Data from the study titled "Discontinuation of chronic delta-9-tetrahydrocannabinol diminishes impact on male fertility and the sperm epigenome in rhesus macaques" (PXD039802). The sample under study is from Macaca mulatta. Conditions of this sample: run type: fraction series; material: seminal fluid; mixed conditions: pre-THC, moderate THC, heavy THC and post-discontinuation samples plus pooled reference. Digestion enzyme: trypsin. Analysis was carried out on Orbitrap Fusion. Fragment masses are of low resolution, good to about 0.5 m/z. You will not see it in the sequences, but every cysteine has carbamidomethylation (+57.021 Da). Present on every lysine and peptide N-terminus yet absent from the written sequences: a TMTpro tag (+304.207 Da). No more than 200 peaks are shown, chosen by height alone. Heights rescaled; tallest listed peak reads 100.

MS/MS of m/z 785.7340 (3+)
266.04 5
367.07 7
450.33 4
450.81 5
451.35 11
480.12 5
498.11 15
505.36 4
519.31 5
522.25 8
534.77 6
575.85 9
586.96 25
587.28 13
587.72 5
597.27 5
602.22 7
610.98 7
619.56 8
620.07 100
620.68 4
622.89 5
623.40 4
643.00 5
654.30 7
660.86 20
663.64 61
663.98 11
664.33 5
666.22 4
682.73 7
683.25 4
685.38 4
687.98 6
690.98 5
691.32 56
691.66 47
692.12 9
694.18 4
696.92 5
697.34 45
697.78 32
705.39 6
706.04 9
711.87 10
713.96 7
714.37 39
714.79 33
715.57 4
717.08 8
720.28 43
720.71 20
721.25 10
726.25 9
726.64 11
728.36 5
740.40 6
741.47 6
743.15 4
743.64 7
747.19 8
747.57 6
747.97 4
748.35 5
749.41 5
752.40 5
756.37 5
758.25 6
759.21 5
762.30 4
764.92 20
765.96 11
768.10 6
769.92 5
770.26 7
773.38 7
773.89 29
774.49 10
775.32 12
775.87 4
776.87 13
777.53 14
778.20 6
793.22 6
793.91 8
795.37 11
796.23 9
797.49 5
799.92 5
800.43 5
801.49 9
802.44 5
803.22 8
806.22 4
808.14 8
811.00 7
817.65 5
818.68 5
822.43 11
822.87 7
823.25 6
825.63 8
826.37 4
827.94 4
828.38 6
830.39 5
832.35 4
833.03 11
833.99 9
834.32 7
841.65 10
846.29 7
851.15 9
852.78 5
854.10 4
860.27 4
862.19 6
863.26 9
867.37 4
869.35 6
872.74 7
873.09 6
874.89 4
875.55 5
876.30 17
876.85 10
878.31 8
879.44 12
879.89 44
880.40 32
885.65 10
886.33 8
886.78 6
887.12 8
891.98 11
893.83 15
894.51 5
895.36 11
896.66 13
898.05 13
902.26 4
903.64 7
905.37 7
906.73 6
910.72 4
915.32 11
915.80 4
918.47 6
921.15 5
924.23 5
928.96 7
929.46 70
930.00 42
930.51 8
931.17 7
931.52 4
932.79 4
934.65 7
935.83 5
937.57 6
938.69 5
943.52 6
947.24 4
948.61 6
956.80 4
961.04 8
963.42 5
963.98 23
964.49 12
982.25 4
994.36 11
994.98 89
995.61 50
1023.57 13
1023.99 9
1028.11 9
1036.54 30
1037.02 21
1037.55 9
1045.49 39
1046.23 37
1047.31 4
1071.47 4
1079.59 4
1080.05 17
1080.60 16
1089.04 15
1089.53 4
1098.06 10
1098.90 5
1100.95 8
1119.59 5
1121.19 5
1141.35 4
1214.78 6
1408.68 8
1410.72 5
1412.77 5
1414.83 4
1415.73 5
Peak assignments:
y2: 266.04
y3: 367.07
y4: 498.11
b4^2: 575.85
b9^3: 587.28
y5: 597.27
b10^3: 620.07
b6^2: 660.86
b11^3: 663.98
b12^3: 697.34
b13^3: 726.64
b8^2: 822.43
b9^2: 879.89
b10^2: 929.46
b11^2: 994.98
b12^2: 1045.49
b13^2: 1089.04
Top hit: KYHLGLCYDVMTSC
Probability correct: 99%
Calculated monoisotopic mass: 2354.1718 Da | Precursor error: +3.5 ppm | Share of listed intensity explained: 22% | Bond coverage: 8 of 13 | Measured neutral mass: 2354.180 Da